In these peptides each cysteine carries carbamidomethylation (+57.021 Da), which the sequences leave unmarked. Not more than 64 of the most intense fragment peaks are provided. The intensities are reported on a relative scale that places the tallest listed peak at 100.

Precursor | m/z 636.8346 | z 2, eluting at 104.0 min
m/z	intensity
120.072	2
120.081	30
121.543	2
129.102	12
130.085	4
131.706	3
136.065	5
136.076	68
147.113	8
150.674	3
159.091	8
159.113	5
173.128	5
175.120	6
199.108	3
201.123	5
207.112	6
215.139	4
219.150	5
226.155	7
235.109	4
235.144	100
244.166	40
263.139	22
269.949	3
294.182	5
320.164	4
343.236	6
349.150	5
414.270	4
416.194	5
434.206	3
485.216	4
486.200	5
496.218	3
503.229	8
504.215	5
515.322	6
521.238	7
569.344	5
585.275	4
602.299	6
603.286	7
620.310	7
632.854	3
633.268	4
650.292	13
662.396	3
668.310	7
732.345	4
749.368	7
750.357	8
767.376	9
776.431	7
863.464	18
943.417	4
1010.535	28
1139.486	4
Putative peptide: YVFSNFTAVPK, 0.99
Theoretical neutral mass: 1271.6550 Da
Mass error: -0.3 ppm
Intensity explained: 67%
Bonds covered: 9 of 10
From protein: Tuberin (TSC2, P49815)
Residues: 1033-1043
Organism: Homo sapiens
Residues whose order the peaks leave open: Y1-V2
Peak assignments: 147.113 = y(1), 244.166 = y(2), 343.236 = y(3), 414.270 = y(4), 515.322 = y(5), 662.396 = y(6), 776.431 = y(7), 863.464 = y(8), 1010.535 = y(9), 263.139 = b(2), 129.102 = y(1)-H2O, 130.085 = y(1)-NH3, 226.155 = y(2)-H2O, 235.144 = a(2), 207.112 = int FS-CO, 235.109 = int FS, 320.164 = int FTA, 349.150 = int FSN, 434.206 = int NFTA, 496.218 = int FSNF, 120.081 = Imm-F, 136.076 = Imm-Y

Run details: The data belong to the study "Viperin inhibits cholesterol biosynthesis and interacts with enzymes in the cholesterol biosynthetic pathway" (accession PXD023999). The sample is from Homo sapiens. Digestion of the proteins employed trypsin. Instrument: Orbitrap Fusion; fragmentation: HCD.